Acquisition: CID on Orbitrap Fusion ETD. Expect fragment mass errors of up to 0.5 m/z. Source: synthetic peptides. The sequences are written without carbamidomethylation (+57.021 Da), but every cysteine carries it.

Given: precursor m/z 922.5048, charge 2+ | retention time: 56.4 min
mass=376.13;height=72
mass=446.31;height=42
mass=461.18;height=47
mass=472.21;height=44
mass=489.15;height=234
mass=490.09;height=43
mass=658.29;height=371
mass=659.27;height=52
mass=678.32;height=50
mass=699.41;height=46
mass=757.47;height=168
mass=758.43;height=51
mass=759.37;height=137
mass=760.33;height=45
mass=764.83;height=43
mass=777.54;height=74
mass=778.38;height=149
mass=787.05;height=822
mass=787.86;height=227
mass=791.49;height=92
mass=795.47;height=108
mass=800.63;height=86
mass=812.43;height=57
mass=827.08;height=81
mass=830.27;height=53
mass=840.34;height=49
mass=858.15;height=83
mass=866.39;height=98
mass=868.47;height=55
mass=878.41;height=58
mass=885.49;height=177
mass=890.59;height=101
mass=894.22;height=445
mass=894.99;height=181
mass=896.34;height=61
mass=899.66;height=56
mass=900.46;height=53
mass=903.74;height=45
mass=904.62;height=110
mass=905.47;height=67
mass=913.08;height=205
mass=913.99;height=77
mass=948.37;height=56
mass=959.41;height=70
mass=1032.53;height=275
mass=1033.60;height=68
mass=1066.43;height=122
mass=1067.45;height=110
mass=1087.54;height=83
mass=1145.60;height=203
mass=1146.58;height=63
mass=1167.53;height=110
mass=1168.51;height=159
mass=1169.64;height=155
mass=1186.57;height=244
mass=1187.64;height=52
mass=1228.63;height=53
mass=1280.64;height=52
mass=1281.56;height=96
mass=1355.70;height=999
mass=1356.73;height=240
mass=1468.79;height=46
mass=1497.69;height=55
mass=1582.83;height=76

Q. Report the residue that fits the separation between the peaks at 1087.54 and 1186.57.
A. Observed difference: 99.03. Matching residue: valine (V). Residue mass: 99.07.

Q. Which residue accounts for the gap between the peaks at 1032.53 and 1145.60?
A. The peaks are 113.07 apart, matching leucine or isoleucine (L/I) with residue mass 113.08.

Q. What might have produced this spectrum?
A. NM[Oxidation]NLPILFQVPDVLSK
Match confidence: 0.99

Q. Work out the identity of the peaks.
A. b3 at 376.13, y4 at 446.31, a4 at 461.18, b4-NH3 at 472.21, b4 at 489.15, b4 13C at 490.09, y6 at 658.29, y6 13C at 659.27, y12++ at 678.32, b6 at 699.41, y7 at 757.47, y7 13C at 758.43, b7-NH3 at 795.47, b7 at 812.43, y8-NH3 at 868.47, y8 at 885.49, b8 at 959.41, y9 at 1032.53, y9 13C at 1033.60, b9 at 1087.54, y10 at 1145.60, y10 13C at 1146.58, b10-H2O at 1168.51, b10 at 1186.57, b10 13C at 1187.64, y12 at 1355.70, y12 13C at 1356.73, y13 at 1468.79, b13 at 1497.69

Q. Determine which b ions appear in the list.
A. b3, b4, b6, b7, b8, b9, b10 and b13.

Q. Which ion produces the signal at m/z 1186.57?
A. The ion at m/z 1186.57 is b10, corresponding to the first 10 residues (NMNLPILFQV), charge 1+.

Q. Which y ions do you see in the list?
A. y4, y6, y7, y8, y9, y10, y12 and y13.